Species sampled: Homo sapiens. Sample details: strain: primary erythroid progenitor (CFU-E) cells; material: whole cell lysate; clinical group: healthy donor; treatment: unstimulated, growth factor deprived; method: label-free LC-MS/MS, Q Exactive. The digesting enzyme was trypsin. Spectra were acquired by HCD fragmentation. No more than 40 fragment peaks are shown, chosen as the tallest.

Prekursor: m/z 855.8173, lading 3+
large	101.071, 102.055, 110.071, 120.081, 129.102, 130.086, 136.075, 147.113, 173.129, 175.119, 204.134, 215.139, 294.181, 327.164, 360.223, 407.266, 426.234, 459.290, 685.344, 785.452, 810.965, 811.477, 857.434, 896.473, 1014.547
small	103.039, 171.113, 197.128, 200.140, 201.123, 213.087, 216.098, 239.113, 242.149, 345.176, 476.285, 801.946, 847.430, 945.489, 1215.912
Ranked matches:
1) TAATVTSALQPPVLSLTQPTQVGVGK picked at isotope +1 (confidence 90%)
Matched intensity: 51%
Protein match: Transcription initiation factor TFIID subunit 4 (TAF4, O00268)
Neutral mass: 2564.430 Da (M+1 peak)
Peak assignments: 101.071 [immonium Q]; 129.102 [y(1)-H2O+]; 130.086 [y(1)-NH3+]; 147.113 [y(1)+]; 204.134 [y(2)+]; 294.181 [y(6)++]; 327.164 [b(4)-H2O+]; 345.176 [b(4)+]; 360.223 [y(4)+]; 407.266 [internal PPVL]; 426.234 [b(5)-H2O+]; 459.290 [y(5)+]; 685.344 [b(8)-H2O+]; 785.452 [y(8)+]; 810.965 [y(16)++]; 896.473 [y(9)-NH3+]; 1014.547 [y(10)+]